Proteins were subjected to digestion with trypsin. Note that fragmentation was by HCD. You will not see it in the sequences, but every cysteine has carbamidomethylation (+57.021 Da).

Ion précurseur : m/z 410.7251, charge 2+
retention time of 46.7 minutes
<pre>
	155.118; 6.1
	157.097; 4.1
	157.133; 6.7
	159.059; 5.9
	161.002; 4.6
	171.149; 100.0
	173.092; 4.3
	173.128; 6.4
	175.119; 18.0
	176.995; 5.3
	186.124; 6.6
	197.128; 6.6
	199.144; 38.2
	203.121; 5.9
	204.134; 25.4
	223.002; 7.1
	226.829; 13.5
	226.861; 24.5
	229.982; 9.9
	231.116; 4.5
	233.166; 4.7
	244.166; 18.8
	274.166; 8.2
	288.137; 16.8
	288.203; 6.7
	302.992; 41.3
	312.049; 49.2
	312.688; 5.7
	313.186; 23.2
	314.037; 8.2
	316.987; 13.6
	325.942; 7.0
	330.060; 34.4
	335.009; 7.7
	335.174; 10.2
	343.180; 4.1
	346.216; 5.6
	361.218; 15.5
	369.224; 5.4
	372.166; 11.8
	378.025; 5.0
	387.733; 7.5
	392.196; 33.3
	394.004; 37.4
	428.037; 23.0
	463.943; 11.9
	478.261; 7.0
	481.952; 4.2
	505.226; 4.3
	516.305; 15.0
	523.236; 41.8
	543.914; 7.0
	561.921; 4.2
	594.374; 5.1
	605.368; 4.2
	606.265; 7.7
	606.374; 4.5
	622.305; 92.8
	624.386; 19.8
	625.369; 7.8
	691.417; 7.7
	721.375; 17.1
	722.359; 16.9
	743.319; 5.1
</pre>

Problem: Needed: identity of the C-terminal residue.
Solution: Lysine, symbol K.

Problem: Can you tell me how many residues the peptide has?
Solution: Residue count: 8.

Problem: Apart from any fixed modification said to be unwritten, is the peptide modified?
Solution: Negative.

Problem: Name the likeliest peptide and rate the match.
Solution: VVVMGMGK [99%]

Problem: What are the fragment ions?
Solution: {"a2": 171.15, "y6": 622.31, "y5": 523.24, "b2": 199.14, "y4": 392.20, "y2": 204.13, "y7": 721.38, "VMG internal": 288.14, "y3": 335.17, "y2-H2O": 186.12}

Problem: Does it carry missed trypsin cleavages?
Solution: None present.

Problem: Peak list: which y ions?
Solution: y2, y3, y4, y5, y6 and y7.

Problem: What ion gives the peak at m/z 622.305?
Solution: m/z 622.305 is assigned as y6, that is, the last 6 residues (VMGMGK), charge 1+.